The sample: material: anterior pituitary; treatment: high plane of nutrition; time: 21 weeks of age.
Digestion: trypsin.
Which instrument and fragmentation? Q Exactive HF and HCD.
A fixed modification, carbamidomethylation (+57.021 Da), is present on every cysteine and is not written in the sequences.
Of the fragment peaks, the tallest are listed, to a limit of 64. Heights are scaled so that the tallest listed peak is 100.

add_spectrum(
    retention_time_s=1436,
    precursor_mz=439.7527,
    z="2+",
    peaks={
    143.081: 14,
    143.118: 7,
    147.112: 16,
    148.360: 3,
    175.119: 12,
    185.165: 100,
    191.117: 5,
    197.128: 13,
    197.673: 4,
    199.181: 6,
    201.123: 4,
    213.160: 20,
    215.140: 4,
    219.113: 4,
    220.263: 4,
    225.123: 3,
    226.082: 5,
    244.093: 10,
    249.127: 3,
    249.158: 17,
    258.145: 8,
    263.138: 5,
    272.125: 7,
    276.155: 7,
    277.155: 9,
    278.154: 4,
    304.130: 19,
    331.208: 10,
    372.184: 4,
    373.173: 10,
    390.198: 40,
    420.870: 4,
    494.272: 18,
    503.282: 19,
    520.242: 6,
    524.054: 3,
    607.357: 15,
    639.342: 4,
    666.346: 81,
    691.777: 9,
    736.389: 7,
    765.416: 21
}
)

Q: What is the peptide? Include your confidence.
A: {"IVYINEK": "99%"}

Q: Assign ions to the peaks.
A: 147.11 is y1 +K; 276.16 is y2 +E; 390.20 is y3 +N; 503.28 is y4 +I; 666.35 is y5 +Y; 765.42 is y6 +V; 213.16 is b2 +IV; 258.15 is y2-18; 372.18 is y3-18; 373.17 is y3-17; 185.17 is a2; 226.08 is int(NE-18); 244.09 is int(NE); 249.16 is int(YI-28); 263.14 is int(VY); 277.16 is int(YI); 520.24 is int(YINE)
Likely co-fragmented peptide: AAEIYGVR [z=2] - 143.08 is b2; 175.12 is y1; 272.13 is b3; 331.21 is y3; 494.27 is y4; 607.36 is y5